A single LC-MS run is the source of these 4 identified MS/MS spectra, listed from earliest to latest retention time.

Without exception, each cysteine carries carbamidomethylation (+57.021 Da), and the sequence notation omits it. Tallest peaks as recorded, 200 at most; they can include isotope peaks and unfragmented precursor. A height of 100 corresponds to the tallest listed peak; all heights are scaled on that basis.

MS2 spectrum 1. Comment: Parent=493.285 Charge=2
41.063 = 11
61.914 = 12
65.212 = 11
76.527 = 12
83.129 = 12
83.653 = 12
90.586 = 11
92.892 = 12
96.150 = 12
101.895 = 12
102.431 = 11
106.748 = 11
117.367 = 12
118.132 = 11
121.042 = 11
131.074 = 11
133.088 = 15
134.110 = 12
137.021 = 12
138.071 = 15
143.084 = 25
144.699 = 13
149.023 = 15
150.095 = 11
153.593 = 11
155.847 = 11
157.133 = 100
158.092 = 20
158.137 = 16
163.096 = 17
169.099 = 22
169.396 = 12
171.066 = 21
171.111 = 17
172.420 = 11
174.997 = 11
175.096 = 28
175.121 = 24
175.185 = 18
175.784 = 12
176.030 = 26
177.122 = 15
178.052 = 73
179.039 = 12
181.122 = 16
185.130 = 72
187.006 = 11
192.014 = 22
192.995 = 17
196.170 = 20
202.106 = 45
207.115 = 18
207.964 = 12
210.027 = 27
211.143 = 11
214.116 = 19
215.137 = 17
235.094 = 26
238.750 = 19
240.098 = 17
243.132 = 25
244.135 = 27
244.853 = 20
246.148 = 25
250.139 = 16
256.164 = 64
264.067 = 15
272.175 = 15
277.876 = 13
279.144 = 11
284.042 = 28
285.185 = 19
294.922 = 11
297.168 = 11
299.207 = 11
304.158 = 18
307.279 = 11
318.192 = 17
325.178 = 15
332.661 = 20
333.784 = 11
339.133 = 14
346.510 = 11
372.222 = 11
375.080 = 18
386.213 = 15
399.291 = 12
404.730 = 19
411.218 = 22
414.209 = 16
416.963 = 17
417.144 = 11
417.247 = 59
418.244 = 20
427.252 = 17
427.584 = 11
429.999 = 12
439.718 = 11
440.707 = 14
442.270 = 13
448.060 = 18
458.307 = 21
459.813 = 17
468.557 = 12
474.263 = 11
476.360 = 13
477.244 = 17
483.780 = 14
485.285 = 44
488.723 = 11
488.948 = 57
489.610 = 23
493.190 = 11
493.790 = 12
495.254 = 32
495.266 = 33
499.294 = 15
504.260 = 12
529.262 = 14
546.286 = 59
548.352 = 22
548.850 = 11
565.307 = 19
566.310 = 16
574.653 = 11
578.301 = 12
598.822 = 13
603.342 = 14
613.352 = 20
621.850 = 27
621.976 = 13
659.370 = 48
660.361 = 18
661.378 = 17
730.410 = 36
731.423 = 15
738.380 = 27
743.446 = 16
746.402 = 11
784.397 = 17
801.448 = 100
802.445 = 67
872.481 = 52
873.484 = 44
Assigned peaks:
y1: 175.121
y2: 304.158
y3: 417.247
y4: 546.286
y5: 659.370
y6: 730.410
y7: 801.448
y8: 872.481
b2: 185.130
b3: 256.164
y1-NH3: 158.092
y4-NH3: 529.262
a2: 157.133
int. ALEL: 427.252
a2 isotope: 158.137
y7 isotope: 802.445
y8 isotope: 873.484
Ranked matches:
1. LAAALELER	0.99
Modified residues: none
Protein: Uncharacterized protein (CHLRE_01g028000v5, A0A2K3E6J4)
Protein positions: 170-178
Organism: Chlamydomonas reinhardtii
Observed mass: 984.555 Da

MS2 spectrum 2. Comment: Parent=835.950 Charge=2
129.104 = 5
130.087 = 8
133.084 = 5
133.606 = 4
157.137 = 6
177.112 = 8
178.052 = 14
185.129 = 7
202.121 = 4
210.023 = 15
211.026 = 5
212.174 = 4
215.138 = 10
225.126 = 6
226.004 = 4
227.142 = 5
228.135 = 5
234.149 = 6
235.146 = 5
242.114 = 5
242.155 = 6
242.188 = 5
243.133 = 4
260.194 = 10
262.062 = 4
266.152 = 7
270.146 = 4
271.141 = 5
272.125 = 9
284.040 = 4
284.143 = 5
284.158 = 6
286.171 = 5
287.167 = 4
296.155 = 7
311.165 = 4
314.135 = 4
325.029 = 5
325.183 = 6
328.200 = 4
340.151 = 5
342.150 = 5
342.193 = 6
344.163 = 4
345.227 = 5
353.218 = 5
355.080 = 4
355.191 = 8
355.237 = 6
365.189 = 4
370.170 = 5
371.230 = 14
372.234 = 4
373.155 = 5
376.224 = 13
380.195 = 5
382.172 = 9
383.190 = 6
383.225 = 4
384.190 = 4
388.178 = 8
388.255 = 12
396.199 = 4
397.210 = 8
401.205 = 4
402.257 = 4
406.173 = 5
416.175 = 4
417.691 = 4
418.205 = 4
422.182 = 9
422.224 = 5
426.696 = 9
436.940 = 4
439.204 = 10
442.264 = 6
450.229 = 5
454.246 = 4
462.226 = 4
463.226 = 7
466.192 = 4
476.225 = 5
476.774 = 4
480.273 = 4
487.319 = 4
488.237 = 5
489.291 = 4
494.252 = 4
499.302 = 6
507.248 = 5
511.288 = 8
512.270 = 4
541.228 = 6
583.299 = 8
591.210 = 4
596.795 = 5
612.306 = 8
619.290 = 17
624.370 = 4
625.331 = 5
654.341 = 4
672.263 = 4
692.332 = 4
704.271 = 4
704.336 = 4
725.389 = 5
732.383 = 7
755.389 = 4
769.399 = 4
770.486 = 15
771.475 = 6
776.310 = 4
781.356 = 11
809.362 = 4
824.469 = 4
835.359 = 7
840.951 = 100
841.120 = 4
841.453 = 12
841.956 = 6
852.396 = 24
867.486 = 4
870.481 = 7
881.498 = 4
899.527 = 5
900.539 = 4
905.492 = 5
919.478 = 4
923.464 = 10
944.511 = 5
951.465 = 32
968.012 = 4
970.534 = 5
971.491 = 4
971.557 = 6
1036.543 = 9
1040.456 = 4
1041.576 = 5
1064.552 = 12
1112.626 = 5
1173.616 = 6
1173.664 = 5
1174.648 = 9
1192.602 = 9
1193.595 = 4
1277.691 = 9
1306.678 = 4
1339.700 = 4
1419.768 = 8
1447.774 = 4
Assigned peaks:
y2: 260.194
y3: 388.255
y4: 487.319
y7: 770.486
y8: 899.527
y10: 1041.576
y11: 1112.626
b2: 243.133
b4: 401.205
y1-NH3: 130.087
y2-H2O: 242.188
y3-NH3: 371.230
y8-H2O: 881.498
y9-H2O^2+: 476.774
y14-H2O: 1339.700
b2-H2O: 225.126
b3-H2O: 296.155
b4-H2O: 383.190
b7-H2O: 612.306
a2: 215.138
a3: 286.171
y3-NH3 isotope: 372.234
Ranked matches:
1. ELASASAAAEPSVVQLK	0.90
Modified residues: none
Observed mass: 1669.885 Da

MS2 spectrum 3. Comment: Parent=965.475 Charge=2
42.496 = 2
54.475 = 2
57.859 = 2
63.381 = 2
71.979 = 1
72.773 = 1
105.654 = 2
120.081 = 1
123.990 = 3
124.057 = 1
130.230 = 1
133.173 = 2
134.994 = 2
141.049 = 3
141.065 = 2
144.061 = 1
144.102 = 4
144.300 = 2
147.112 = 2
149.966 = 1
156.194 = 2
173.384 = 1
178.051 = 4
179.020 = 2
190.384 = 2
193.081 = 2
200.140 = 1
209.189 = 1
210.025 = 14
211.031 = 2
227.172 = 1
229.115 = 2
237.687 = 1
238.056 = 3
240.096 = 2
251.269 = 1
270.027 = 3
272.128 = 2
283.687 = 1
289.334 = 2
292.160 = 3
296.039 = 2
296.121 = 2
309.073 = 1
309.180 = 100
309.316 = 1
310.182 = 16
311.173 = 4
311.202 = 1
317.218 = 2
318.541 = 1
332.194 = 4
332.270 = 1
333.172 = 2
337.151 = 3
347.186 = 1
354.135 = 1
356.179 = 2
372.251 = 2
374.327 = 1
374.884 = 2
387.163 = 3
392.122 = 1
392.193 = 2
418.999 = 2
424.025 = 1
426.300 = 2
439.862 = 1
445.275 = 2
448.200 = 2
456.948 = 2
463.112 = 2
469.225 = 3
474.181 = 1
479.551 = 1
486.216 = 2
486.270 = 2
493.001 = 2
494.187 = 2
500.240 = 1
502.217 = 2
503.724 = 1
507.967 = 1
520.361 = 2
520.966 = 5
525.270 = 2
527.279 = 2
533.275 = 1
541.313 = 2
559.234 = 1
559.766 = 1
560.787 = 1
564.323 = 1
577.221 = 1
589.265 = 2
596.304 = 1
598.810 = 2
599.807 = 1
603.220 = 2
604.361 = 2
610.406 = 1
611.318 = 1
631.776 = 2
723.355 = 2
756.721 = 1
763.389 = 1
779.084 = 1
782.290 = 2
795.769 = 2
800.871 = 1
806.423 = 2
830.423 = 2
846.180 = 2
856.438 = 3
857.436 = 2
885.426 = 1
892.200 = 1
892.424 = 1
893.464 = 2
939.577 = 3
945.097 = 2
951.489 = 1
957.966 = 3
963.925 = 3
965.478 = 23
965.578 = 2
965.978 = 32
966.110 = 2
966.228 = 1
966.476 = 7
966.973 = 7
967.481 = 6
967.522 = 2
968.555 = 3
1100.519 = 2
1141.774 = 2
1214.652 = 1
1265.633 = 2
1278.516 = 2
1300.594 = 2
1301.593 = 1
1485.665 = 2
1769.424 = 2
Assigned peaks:
y1: 147.112
y3: 332.194
y4: 445.275
y8: 830.423
y11: 1214.652
b4: 474.181
b5: 603.220
b9: 1100.519
b11: 1300.594
b13: 1485.665
b16^2+: 892.424
y2-H2O: 200.140
y10-H2O^2+: 541.313
y11-H2O^2+: 598.810
parent^2+: 965.478
parent^2+ isotope: 965.978
parent^2+ 2nd isotope: 966.476
parent^2+ 3rd isotope: 966.973
b11 isotope: 1301.593
Ranked matches:
1. SEEQELDRIAEQGLNAK	0.90
Modified residues: none
Protein: RRM domain-containing protein (CHLRE_02g104650v5, A0A2K3E2H4)
Protein positions: 1052-1068
Organism: Chlamydomonas reinhardtii
Observed mass: 1928.935 Da

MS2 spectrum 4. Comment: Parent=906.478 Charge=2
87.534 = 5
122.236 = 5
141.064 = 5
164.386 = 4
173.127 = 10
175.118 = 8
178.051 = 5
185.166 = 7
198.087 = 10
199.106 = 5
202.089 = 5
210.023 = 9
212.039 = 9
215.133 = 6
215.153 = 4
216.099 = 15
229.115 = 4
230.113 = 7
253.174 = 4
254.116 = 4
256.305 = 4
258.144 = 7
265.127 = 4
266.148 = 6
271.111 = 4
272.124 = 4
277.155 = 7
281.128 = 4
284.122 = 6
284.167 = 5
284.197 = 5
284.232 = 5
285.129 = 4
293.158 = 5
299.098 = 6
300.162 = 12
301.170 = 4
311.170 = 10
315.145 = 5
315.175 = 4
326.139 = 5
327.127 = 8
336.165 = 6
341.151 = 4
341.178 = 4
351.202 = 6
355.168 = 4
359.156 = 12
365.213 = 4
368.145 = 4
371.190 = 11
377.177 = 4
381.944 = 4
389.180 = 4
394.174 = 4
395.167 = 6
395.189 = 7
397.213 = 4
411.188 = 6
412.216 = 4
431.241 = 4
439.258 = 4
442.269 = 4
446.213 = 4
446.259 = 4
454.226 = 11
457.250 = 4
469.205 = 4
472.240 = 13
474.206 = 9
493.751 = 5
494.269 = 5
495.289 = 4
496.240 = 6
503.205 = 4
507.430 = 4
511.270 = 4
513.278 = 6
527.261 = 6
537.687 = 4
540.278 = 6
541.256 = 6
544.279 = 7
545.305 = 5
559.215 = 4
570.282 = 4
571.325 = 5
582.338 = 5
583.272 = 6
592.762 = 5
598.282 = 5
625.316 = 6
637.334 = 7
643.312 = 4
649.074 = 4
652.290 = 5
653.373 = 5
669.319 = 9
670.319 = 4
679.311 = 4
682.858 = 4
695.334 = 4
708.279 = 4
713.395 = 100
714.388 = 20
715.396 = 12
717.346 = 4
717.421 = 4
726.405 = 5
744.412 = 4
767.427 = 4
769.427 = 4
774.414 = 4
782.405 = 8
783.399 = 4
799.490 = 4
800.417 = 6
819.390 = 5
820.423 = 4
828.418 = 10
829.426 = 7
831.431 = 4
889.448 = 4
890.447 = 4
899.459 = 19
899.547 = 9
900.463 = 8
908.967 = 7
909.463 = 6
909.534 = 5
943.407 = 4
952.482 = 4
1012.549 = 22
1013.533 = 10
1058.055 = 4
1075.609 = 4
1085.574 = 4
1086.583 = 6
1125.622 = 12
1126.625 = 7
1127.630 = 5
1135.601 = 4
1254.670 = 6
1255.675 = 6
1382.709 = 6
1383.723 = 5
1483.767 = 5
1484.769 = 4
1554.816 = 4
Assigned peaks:
y1: 175.118
y5: 545.305
y7: 713.395
y8: 828.418
y9: 899.459
y10: 1012.549
y11: 1125.622
y12: 1254.670
y13: 1382.709
y14: 1483.767
b3: 216.099
b8: 800.417
y3-NH3: 300.162
y13-H2O^2+: 682.858
b3-H2O: 198.087
b4-H2O: 311.170
b5-H2O: 412.216
b6-H2O: 540.278
b6-NH3: 541.256
b7-H2O: 669.319
b8-H2O: 782.405
int. EAA: 272.124
int. ADP: 284.122
int. TQE: 359.156
int. QEL: 371.190
int. ITQE: 472.240
b7-H2O isotope: 670.319
y8 isotope: 829.426
y9 isotope: 900.463
y11 isotope: 1126.625
y11 2nd isotope: 1127.630
y12 isotope: 1255.675
y13 isotope: 1383.723
y14 isotope: 1484.769
Ranked matches:
1. GASITQELLADPAVEAAR	0.99
Modified residues: none
Protein: Fcf2 pre-rRNA processing C-terminal domain-containing protein (CHLRE_03g194150v5, A8IWK7)
Protein positions: 351-368
Organism: Chlamydomonas reinhardtii
Observed mass: 1810.941 Da

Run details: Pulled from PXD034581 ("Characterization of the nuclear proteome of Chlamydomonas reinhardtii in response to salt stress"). organism=Chlamydomonas reinhardtii. Nuclei isolated and nuclear proteins extracted (CelLytic PN kit); DTT reduction, iodoacetamide alkylation, trypsin digestion, C18 STAGE-tip desalting; nanoLC (Acquity, BEH130 C18, 85 min gradient) with CaptiveSpray on a Q-TOF maXis 3G, LC-MS/MS. Sample details: strain: CC-503 cw92 mt+; material: cells; extract: nuclear proteins; medium: TAP medium; time: 24 h. Digestion of the proteins employed trypsin. The experiment used maXis as its mass spectrometer.